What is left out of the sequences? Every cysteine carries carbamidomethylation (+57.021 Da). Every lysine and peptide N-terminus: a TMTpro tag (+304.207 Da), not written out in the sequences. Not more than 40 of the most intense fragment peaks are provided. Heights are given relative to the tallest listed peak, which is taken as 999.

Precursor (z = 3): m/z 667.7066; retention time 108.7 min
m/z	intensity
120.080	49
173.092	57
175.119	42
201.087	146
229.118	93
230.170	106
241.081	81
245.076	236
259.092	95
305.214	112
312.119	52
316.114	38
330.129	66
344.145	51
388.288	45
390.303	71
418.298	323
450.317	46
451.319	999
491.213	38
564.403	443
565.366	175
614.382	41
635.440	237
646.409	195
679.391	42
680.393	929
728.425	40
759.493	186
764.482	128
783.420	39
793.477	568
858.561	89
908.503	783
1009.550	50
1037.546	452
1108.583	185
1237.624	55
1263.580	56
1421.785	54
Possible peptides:
#1 IFDIDEAEEAIK (prob. 0.99)
PTMs: only the fixed ones; Error: +0.8 ppm; Organism: Mus musculus; Measured neutral mass: 2000.098 Da; Order not shown by the fragments: none
Annotation: 120.080: F immonium, 173.092: internal EA-CO, 201.087: internal EA, 229.118: internal DI, 241.081: internal EE-H2O, 245.076: internal DE, 259.092: internal EE, 305.214: whole tag, 312.119: internal EAE-H2O, 316.114: internal DEA, 330.129: internal EAE, 344.145: internal DID, 390.303: a(1), 418.298: b(1), 451.319: y(1), 491.213: internal FDID, 564.403: y(2), 565.366: b(2), 635.440: y(3), 680.393: b(3), 764.482: y(4), 793.477: b(4), 908.503: b(5), 1009.550: a(6), 1037.546: b(6), 1108.583: b(7), 1237.624: b(8)

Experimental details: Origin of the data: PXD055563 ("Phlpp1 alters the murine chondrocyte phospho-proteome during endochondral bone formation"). This one is from Mus musculus. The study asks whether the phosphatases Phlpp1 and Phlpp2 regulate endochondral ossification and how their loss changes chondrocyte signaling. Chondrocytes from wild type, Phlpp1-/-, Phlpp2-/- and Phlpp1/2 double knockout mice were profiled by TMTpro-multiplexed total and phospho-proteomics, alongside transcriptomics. The digesting enzyme was trypsin. MS/MS acquired on Orbitrap Fusion Lumos.